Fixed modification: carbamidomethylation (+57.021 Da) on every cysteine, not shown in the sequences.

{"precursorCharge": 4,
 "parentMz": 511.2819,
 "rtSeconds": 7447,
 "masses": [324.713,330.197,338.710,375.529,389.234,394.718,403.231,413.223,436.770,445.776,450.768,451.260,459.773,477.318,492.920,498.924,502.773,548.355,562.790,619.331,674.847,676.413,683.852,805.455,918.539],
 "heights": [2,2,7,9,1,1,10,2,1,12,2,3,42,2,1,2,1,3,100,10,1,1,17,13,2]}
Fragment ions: {"330.197": "b6-NH3++", "338.710": "b6++", "375.529": "y9+++", "394.718": "b7-NH3++", "403.231": "b7++", "413.223": "y10+++", "450.768": "b8-H2O++", "451.260": "b8-NH3++", "459.773": "b8++", "477.318": "b4", "498.924": "y12+++", "548.355": "b5", "562.790": "y9++", "619.331": "y10++", "674.847": "y11-H2O++", "676.413": "b6", "683.852": "y11++", "805.455": "b7", "918.539": "b8"}
Possible peptides:
1) LHLIAQELPFDRFSEVK [90%]
Molecular formula: C95H148N24O26 | Theoretical neutral mass: 2041.0997 Da | Precursor error: -0.6 ppm | Intensity explained: 93% | Bond coverage: 5 of 16 | Taxon: Mus musculus

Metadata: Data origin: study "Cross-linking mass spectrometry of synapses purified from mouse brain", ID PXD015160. Species sampled: Mus musculus. The sample: material: hippocampal synaptosomes; treatment: DSSO cross-linking. Protein digestion was performed with trypsin. Tandem mass spectra were obtained on LTQ Orbitrap by means of CID fragmentation.